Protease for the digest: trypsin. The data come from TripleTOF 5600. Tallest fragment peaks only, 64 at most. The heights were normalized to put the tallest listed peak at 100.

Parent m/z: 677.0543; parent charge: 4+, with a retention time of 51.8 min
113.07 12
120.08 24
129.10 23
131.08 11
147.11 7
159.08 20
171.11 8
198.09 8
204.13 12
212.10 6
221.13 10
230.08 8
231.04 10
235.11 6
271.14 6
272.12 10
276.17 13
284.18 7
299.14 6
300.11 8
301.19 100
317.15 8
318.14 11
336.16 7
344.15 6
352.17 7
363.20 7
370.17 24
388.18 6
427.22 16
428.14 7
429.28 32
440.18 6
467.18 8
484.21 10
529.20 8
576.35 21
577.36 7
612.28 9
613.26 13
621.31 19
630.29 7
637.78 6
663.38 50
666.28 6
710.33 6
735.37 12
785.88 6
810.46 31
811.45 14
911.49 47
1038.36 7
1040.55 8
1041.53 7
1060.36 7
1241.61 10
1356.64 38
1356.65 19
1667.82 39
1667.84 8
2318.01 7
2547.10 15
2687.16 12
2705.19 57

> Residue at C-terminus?
K, lysine.

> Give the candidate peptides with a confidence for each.
GTGTANQC(+305.07)PTIDGGSETFSFKPGK
Estimated probability: 90%

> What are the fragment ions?
147.11: y(1); 204.13: y(2); 301.19: y(3); 429.28: y(4); 576.35: y(5); 663.38: y(6); 810.46: y(7); 911.49: y(8); 1040.55: y(9); 1241.61: y(12); 621.31: y(12)++; 1356.65: y(13); 735.37: y(14)++; 785.88: y(15)++; 1667.82: y(16); 2318.01: y(19); 2547.10: y(22); 159.08: b(2); 317.15: b(4); 388.18: b(5); 630.29: b(7); 1038.36: b(8); 198.09: b(3)-H2O; 299.14: b(4)-H2O; 370.17: b(5)-H2O; 484.21: b(6)-H2O; 612.28: b(7)-H2O; 613.26: b(7)-NH3; 131.08: a(2); 2705.19: prec; 230.08: int DGG; 235.11: int FS; 276.17: int FK; 363.20: int SFK; 427.22: int PTID; 120.08: immonium F

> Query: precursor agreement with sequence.
The calculated m/z comes out at 677.0509, for an error of +5.0 ppm.

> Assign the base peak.
m/z 301.19 represents y(3), namely the last 3 residues (PGK), charge 1+.

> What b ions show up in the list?
b2, b4, b5, b7 and b8.